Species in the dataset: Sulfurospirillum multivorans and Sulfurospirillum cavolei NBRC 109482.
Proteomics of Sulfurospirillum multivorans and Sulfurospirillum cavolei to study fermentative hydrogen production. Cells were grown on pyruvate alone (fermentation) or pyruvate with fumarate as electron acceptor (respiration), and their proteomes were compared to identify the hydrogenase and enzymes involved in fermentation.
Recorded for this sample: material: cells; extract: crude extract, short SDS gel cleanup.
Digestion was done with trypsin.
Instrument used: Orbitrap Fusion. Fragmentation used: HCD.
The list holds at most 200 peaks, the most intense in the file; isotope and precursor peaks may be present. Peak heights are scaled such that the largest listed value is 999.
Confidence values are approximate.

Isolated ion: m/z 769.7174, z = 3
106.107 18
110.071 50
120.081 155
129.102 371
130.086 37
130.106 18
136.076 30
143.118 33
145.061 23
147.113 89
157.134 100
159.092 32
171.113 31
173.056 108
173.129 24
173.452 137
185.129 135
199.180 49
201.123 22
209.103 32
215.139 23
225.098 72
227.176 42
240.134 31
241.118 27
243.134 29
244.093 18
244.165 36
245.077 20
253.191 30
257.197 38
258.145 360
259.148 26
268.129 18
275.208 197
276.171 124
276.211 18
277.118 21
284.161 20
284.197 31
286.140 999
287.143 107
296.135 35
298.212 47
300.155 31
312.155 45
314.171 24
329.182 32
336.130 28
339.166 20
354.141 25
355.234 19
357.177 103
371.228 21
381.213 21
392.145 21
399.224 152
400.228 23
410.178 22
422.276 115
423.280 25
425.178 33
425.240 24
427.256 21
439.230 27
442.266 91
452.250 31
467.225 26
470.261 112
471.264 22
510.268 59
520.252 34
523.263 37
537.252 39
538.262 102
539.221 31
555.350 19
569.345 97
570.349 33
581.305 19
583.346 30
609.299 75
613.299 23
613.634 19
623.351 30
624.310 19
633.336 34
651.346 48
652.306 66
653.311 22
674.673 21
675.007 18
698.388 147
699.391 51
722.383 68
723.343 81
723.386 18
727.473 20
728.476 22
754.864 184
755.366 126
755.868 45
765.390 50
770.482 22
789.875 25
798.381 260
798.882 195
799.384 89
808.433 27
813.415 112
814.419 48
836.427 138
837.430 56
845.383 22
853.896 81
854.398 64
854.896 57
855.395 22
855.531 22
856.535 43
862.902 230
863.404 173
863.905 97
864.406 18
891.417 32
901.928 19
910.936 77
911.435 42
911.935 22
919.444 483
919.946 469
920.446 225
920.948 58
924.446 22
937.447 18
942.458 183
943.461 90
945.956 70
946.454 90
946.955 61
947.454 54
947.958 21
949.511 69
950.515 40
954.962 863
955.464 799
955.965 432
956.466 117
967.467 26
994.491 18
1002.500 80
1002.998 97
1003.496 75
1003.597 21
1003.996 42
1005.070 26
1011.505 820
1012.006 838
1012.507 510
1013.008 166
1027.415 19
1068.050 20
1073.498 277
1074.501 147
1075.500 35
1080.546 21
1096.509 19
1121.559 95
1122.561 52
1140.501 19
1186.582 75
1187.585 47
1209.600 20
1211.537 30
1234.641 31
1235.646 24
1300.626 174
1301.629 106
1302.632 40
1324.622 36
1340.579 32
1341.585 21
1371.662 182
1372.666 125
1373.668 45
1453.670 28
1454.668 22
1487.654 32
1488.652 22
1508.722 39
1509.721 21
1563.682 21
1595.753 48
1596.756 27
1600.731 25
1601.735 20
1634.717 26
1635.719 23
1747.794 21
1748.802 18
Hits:
  DGILALESHANIMEDEFFKK, almost certain, 99%
PTMs: none
Formula: C103H159N25O33S
Theoretical neutral mass: 2306.1253 Da
Mass error: +2.2 ppm
Precursor neutral mass: 2306.130 Da
Order not fixed by the main ion series: D1-G2
Peak annotations: H immonium at 110.071, F immonium at 120.081, y1-H2O at 129.102, y1-NH3 at 130.086, y1-H2O 13C at 130.106, GI-CO internal at 143.118, a2 at 145.061, y1 at 147.113, LA-CO internal at 157.134, GI internal at 171.113, b2 at 173.056, LA internal at 185.129, IL-CO internal at 199.180, HA internal at 209.103, LE-CO internal at 215.139, SH internal at 225.098, IL internal at 227.176, LE internal at 243.134, ED internal at 245.077, y2-H2O at 257.197, a3 at 258.145, a3 13C at 259.148, b3-H2O at 268.129, y2 at 275.208, FK internal at 276.171, y2 13C at 276.211, EF internal at 277.118, GIL internal at 284.197, b3 at 286.140, b3 13C at 287.143, SHA internal at 296.135, ILA internal at 298.212, ALE internal at 314.171, ESH-H2O internal at 336.130, ESH internal at 354.141, GILA internal at 355.234, a4 at 371.228, b4-H2O at 381.213, DEF internal at 392.145, b4 at 399.224, b4 13C at 400.228, SHAN internal at 410.178, y3 at 422.276, y3 13C at 423.280, ESHA internal at 425.178, LALE internal at 427.256, a5 at 442.266, b5-H2O at 452.250, LESH internal at 467.225, b5 at 470.261, b5 13C at 471.264, y8++ at 537.252, a6 at 555.350, y4 at 569.345, y4 13C at 570.349, b6 at 583.346, y17+++ at 674.673, y17+++ 13C at 675.007, y5 at 698.388, y5 13C at 699.391, y12++ at 754.864, y12++ 13C at 755.366, y12++ 13C2 at 755.868, y13++ at 798.381, y13++ 13C at 798.882, y13++ 13C2 at 799.384, y6 at 813.415, y6 13C at 814.419, y14-H2O++ at 853.896, y14-H2O++ 13C at 854.398, y14-H2O++ 13C2 at 854.896, y14-H2O++ 13C3 at 855.395, y14++ at 862.902, y14++ 13C at 863.404, y14++ 13C2 at 863.905, y14++ 13C3 at 864.406, y15-NH3++ at 910.936, y15-NH3++ 13C at 911.435, y15-NH3++ 13C2 at 911.935, y15++ at 919.444, y15++ 13C at 919.946, y15++ 13C2 at 920.446, y15++ 13C3 at 920.948, y7-H2O at 924.446, y7 at 942.458, y7 13C at 943.461, y16-H2O++ at 945.956, y16-NH3++ at 946.454, y16-NH3++ 13C at 946.955, y16-NH3++ 13C2 at 947.454, y16-NH3++ 13C3 at 947.958, y16++ at 954.962, y16++ 13C at 955.464, y16++ 13C2 at 955.965, y16++ 13C3 at 956.466, y17-H2O++ at 1002.500, y17-H2O++ 13C at 1002.998, y17-H2O++ 13C2 at 1003.496, y17-H2O++ 13C3 at 1003.996, y17++ at 1011.505, y17++ 13C at 1012.006, y17++ 13C2 at 1012.507, y17++ 13C3 at 1013.008, y18++ at 1068.050, y8 at 1073.498, y8 13C at 1074.501, y8 13C2 at 1075.500, b11 at 1121.559, b11 13C at 1122.561, y9 at 1186.582, y9 13C at 1187.585, b12 at 1234.641, b12 13C at 1235.646, y10 at 1300.626, y10 13C at 1301.629, y10 13C2 at 1302.632, y11 at 1371.662, y11 13C at 1372.666, y11 13C2 at 1373.668, y12 at 1508.722, y12 13C at 1509.721, y13 at 1595.753, y13 13C at 1596.756